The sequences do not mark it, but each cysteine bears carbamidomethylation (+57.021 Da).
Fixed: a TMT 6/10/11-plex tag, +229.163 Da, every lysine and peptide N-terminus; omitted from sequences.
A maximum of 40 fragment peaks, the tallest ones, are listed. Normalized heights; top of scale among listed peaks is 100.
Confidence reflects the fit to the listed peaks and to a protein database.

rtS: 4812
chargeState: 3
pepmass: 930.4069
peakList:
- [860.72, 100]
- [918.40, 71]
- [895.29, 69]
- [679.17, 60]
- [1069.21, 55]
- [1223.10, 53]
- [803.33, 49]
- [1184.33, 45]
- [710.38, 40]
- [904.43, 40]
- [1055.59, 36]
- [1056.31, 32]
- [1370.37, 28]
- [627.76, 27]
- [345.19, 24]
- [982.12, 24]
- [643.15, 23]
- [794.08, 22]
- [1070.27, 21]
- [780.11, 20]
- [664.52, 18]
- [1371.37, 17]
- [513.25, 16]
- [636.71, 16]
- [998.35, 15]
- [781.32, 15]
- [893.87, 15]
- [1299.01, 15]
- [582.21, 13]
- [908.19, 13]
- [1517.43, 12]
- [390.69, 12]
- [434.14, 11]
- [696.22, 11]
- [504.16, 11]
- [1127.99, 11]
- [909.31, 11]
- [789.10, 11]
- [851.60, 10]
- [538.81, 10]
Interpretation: N(deam)GAGLHSASSCFWDSSTDGSCTVR, probability 0.98
Calculated mass: 2788.2020 Da
Bond coverage: 14 of 23
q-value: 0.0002
Neutral mass: 2788.199 Da
Assignments:
m/z 345.19: b1
m/z 390.69: b6^2+
m/z 434.14: b7^2+
m/z 513.25: b9^2+
m/z 636.71: b11^2+
m/z 643.15: b5
m/z 679.17: y6
m/z 710.38: b12^2+
m/z 780.11: b6
m/z 794.08: y7
m/z 803.33: b13^2+
m/z 851.60: b14-H2O^2+
m/z 860.72: b14^2+
m/z 895.29: y8
m/z 904.43: b15^2+
m/z 982.12: y9
m/z 998.35: b17^2+
m/z 1055.59: b18^2+
m/z 1069.21: y10
m/z 1070.27: y10 iso1
m/z 1127.99: b20^2+
m/z 1184.33: y11
m/z 1223.10: y23^2+
m/z 1299.01: b23-H2O^2+
m/z 1370.37: y12
m/z 1371.37: y12 iso1
m/z 1517.43: y13

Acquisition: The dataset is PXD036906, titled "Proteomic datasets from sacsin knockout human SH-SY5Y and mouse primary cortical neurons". The sample originates from Mus musculus. Digestion protease: trypsin. Tandem mass spectra were obtained by CID. The fragment scans are low resolution (about ±0.5 m/z).